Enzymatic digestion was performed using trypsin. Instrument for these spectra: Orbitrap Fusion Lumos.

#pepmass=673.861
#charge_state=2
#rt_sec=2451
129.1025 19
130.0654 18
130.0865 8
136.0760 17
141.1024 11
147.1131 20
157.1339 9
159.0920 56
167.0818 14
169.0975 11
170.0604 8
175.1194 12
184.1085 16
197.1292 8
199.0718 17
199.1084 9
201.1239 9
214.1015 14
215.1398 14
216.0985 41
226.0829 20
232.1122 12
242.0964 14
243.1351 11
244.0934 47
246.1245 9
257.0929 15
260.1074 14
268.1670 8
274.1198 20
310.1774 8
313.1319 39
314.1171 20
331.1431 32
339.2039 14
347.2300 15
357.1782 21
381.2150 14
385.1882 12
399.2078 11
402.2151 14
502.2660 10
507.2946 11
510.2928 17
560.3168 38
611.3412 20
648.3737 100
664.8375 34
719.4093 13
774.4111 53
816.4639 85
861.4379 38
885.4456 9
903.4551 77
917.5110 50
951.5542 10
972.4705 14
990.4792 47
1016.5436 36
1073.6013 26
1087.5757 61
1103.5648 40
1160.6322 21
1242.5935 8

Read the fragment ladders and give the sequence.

With m/z 673.861 and charge 2+, the precursor has a neutral mass of 1345.707 Da.

y-ion ladder, read starting at the C-terminus, from H2O plus a proton (19.018):
y1 147.1131: +128.0953 = K
y2 310.1774: +163.0643 = Y
y3 381.2150: +71.0376 = A
y? 648.3737: +267.1587 = a gap that this step does not resolve
y? 719.4093: +71.0356 = A
y? 816.4639: +97.0546 = P
y? 917.5110: +101.0471 = T
y? 1073.6013: +156.0903 = a gap, perhaps R, or G + V
y? 1160.6322: +87.0309 = S
Step from the final y ion to the whole peptide (MH+): 186.08 = W

Take a proton (1.007) as the start and read the b series from the N-terminus:
b2 274.1198: +273.1125 = a gap, perhaps S + W
b3 331.1431: +57.0233 = G

The complement of y 917.5110 lies 99.07 from b 331.1431: V

These singly charged ions give only part of the sequence: WSGVTPA{267.1587}AYK.

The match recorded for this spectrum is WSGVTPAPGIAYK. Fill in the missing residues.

PGI weighs 267.158, for the gap of 267.1587.
Calculated mass 1345.703 Da; observed 1345.707 Da.

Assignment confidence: secure, 99%
Assignments:
147.1131: y1+
310.1774: y2+
381.2150: y3+
648.3737: y6+
719.4093: y7+
816.4639: y8+
917.5110: y9+
1073.6013: y11+
1160.6322: y12+
274.1198: b2+
331.1431: b3+
129.1025: y1-H2O+
130.0865: y1-NH3+
313.1319: b3-H2O+
246.1245: a2+
268.1670: PGI internal
339.2039: APGI internal
502.2660: PGIAY internal
507.2946: PAPGIA internal
136.0760: immonium Y
159.0920: immonium W